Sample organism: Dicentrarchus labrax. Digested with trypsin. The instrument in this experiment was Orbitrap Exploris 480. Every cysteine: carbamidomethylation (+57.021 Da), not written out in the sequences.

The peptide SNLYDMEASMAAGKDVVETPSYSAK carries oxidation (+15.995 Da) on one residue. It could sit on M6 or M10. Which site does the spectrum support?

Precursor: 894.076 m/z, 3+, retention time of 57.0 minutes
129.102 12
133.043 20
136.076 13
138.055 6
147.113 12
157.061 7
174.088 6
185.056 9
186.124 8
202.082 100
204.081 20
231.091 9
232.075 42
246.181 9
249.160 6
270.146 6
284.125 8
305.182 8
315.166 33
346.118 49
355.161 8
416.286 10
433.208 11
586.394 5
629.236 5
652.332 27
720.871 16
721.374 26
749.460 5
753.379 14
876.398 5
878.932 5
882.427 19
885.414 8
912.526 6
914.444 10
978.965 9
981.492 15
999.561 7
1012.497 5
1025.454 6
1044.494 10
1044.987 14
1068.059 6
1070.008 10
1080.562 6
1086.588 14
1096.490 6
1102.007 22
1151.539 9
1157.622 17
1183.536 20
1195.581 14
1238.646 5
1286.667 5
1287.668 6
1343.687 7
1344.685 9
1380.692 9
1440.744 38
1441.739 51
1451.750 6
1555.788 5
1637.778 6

On the basis of y(17)^2+ at 878.932, y(18)^2+ at 914.444 and y(19)^2+ at 978.965, the site that fits is M10, not M6. The modified residue is M10: SNLYDMEASM[+15.9949]AAGKDVVETPSYSAK.

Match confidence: very high, 99%
Identified fragments:
b(2): 202.08
b(3): 315.17
y(6): 652.33
y(21)^2+: 1102.01
y(22)^2+: 1183.54
y(8): 882.43
y(9): 981.49
y(7): 753.38
y(20)^2+ M+1: 1044.99
y(11): 1195.58
Imm-Y: 136.08
y(1): 147.11
y(1)-H2O: 129.10
y(8)-NH3^2+: 433.21
y(18)^2+: 914.44
y(21)-CH4SO^2+: 1070.01
y(20)^2+: 1044.49
y(19)^2+: 978.97
y(13): 1380.69
y(22)-CH4SO^2+: 1151.54
b(2)-NH3: 185.06
y(3): 305.18
internal GK: 186.12
y(14): 1451.75
a(2): 174.09
y(10): 1080.56
y(17)^2+: 878.93
Probably mixed in: CANPGEASSYYAVAVVK [z=2] - b(2) 232.08, y(2) 246.18, b(3) 346.12, y(4) 416.29, y(6) 586.39, b(6) 629.24, y(7) 749.46, y(8) 912.53, y(10) 1086.59, y(11) 1157.62, y(12) 1286.67, y(13) 1343.69, y(14) 1440.74